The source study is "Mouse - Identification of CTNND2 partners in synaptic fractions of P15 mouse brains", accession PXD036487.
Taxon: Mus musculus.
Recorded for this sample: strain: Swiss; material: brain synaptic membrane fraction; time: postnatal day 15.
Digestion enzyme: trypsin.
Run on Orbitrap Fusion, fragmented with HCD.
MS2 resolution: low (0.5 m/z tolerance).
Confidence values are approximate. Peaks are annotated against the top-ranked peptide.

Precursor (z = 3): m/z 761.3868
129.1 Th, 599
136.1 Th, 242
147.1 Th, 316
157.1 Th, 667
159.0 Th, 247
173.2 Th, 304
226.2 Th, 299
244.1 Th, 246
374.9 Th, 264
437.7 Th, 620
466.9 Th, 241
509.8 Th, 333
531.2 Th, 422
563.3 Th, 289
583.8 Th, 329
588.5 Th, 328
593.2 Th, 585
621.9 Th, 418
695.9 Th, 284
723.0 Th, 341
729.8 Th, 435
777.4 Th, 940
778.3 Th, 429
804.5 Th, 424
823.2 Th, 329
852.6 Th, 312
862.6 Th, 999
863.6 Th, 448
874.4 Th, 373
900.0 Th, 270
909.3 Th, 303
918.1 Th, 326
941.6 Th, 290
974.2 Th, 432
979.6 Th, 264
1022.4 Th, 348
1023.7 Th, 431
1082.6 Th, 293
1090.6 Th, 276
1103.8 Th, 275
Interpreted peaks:
* 147.1 = y1
* 593.2 = y5
* 777.4 = y7
* 979.6 = y9
* 563.3 = b5
* 466.9 = b8++
* 588.5 = b10++
* 129.1 = y1-H2O
* 1090.6 = y10-NH3
* 157.1 = a2
* 778.3 = y7 13C
Candidates, best first: {"LAQIHIQQQDQCVAITEESK": "fairly confident"}
Monoisotopic mass: 2281.1372 Da; Precursor mass error: +0.6 ppm; Matched intensity: 32%; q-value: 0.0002; From protein: Dynactin subunit 3 (Dctn3, Q9Z0Y1); Protein positions: 129-148; Protein's organism: Mus musculus; Precursor neutral mass: 2281.139 Da; Order not fixed by the main ion series: L1-H5, I6-Q8, Q9-D10, C12-V13, A14-I15, T16-S19